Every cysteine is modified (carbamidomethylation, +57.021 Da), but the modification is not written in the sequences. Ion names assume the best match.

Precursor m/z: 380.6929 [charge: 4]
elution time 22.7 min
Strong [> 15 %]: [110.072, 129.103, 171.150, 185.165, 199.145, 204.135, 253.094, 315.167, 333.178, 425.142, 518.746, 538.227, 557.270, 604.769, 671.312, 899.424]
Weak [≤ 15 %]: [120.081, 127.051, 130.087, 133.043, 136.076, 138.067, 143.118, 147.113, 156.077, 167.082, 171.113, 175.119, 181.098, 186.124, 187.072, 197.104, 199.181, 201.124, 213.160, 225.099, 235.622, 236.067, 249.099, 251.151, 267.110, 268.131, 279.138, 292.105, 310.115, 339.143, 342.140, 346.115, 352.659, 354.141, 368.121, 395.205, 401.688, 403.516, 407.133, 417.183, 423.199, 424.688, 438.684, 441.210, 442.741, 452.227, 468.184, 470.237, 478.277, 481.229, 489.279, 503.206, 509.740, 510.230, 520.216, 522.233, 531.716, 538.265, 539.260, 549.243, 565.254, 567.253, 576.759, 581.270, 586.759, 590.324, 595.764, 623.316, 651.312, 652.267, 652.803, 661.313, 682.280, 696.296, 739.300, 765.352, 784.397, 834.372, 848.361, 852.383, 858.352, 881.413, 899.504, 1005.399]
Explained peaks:
H immonium 110.072
y1-18 129.103
y1-17 130.087
int. LG-28 143.118
y1 147.113
int. LG 171.113
a2 171.150
int. VL-28 185.165
y2-18 186.124
int. EG 187.072
int. SH-28 197.104
b2 199.145
y2 204.135
int. VL 213.160
int. SH 225.099
y4^2 235.622
int. HE-18 249.099
int. DH 253.094
int. HE 267.110
y5^2 279.138
int. GDH 310.115
y3-18 315.167
y3 333.178
int. NSH 339.143
int. SHE 354.141
int. DHD 368.121
y11^3 403.516
int. LGDH 423.199
int. GDHD 425.142
y12^3 441.210
y4-18 452.227
int. NSHE 468.184
y4 470.237
y9-18^2 509.740
y9-17^2 510.230
y9^2 518.746
y5-18 539.260
y5 557.270
y10-18^2 567.253
y11-18^2 595.764
y11^2 604.769
y12-17^2 652.803
y12^2 661.313
y6 671.312
y7 784.397
y8-18 881.413
y8 899.424
Proposed peptides: {"VVLGDHDINSHEGK": "99%"}
PTMs: none | Chemical formula: C64H102N20O23 | Precursor error: -0.1 ppm | Precursor neutral mass: 1518.742 Da

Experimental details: Organism(s): Dicentrarchus labrax. The sample: material: liver; time: 85 days of feeding. The digestion used trypsin. MS used: Q Exactive.